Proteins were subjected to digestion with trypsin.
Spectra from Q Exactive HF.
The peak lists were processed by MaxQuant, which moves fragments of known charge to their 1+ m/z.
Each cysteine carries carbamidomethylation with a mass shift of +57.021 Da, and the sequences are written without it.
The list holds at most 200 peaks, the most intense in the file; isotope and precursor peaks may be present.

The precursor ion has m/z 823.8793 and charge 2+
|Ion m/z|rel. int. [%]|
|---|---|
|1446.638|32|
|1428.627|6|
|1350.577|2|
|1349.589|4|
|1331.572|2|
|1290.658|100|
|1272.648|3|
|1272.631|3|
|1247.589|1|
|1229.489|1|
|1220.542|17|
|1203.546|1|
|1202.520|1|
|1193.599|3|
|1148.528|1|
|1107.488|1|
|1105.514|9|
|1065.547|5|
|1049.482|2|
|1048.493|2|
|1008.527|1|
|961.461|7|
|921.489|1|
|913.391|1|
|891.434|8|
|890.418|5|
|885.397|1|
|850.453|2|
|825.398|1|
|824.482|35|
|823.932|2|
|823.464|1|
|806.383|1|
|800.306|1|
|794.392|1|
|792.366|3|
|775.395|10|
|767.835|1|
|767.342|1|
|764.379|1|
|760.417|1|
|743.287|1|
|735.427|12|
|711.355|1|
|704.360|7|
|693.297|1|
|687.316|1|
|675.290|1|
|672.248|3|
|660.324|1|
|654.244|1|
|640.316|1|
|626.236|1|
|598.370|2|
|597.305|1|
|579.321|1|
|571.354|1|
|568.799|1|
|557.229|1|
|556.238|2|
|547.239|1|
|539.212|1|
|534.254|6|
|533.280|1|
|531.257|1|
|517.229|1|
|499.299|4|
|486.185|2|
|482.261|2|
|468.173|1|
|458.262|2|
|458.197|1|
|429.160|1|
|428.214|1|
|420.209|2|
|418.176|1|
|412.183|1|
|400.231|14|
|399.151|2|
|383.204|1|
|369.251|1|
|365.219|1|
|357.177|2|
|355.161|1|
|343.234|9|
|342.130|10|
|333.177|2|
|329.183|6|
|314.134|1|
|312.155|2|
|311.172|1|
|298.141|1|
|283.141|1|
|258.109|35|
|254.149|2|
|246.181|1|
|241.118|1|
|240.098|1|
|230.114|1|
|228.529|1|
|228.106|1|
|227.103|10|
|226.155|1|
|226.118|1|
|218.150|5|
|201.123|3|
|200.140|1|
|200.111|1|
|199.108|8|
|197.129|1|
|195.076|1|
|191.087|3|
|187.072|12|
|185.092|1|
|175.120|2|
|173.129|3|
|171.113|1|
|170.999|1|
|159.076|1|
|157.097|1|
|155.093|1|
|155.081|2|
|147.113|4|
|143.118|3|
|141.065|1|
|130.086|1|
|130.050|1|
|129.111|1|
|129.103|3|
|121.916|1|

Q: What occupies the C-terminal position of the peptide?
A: That is lysine (K).

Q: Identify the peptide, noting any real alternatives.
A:
* ISPEN[Deamidated]GSADAGINSDAK, 99%

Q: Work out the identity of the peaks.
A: {"147.113": "y1", "218.150": "y2", "333.177": "y3", "420.209": "y4", "534.254": "y5", "704.360": "y7", "775.395": "y8", "890.418": "y9", "961.461": "y10", "1048.493": "y11", "1105.514": "y12", "1220.542": "y13", "1349.589": "y14", "675.290": "y14^2", "1446.638": "y15", "767.342": "y16^2", "201.123": "b2", "129.103": "y1-18", "130.086": "y1-17", "200.140": "y2-18", "517.229": "y5-17", "1331.572": "y14-18", "1428.627": "y15-18", "173.129": "a2", "258.109": "int. ADA", "314.134": "int. SPE", "342.130": "int. PEN[Deamidated]", "357.177": "int. DAGI", "399.151": "int. PEN[Deamidated]G", "429.160": "int. SPEN[Deamidated]", "486.185": "int. PEN[Deamidated]GS"}

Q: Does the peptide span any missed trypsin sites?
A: No missed cleavages.

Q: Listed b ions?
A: b2.

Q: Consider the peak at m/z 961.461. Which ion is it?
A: The signal at m/z 961.461 corresponds to y10, namely the last 10 residues (ADAGINSDAK), charge 1+.

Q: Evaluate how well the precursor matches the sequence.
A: We calculate m/z 823.8788, so the error is +0.6 ppm.